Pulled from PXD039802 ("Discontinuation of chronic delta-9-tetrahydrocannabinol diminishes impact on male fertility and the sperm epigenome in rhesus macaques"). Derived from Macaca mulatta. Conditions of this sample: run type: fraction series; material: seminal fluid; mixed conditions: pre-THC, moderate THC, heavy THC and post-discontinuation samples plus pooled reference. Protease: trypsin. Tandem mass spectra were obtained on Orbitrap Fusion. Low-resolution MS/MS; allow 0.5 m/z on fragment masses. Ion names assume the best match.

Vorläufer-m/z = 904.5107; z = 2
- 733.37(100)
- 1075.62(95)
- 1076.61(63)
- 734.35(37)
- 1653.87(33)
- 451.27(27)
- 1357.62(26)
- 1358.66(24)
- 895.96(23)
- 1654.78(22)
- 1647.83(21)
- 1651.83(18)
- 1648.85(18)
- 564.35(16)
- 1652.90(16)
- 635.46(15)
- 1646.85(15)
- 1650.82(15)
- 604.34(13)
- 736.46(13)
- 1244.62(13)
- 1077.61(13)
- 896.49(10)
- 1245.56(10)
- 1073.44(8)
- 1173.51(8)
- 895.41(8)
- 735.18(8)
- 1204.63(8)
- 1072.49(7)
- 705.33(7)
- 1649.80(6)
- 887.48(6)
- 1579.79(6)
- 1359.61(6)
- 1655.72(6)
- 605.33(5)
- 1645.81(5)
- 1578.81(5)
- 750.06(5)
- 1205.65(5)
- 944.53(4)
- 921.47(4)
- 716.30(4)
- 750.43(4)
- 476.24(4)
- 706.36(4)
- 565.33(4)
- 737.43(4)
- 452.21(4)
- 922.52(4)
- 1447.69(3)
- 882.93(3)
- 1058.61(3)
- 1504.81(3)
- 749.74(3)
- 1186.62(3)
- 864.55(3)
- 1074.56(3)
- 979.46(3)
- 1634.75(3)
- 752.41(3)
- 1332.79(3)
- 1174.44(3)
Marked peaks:
y1 +K[TMTpro]	451.27
y2 +L	564.35
y3 +A	635.46
y4 +T	736.46
y5 +Q	864.55
y6 +G	921.47
y8 +PG	1075.62
y9 +E	1204.63
y10 +Q	1332.79
b2 +[TMTpro]-GN	476.24
b3 +Q	604.34
b4 +E	733.37
b6 +PG	887.48
b7 +G	944.53
b8 +Q	1072.49
b9 +T	1173.51
b10 +A	1244.62
b11 +L	1357.62
y8-NH3	1058.61
y9-H2O	1186.62
b4-NH3	716.30
a4	705.33
prec-H2O++	895.41
prec-NH3++	896.49
y1 isotope	452.21
y2 isotope	565.33
b3 isotope	605.33
b4 isotope	734.35
y4 isotope	737.43
y8 isotope	1076.61
b9 isotope	1174.44
y9 isotope	1205.65
b10 isotope	1245.56
b11 isotope	1358.66
Top hit: [TMTpro]-GNQEPGGQTALK[TMTpro]
Probability: 99%
Not ruled out: none close
Elemental formula: C65[13C]14H132N18[15N]4O25
Calculated monoisotopic mass: 1807.0085 Da
Explained intensity: 66%
Bonds covered: 9 of 11
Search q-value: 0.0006
Observed mass: 1807.007 Da
Order taken from the database: G1-N2, P5-G6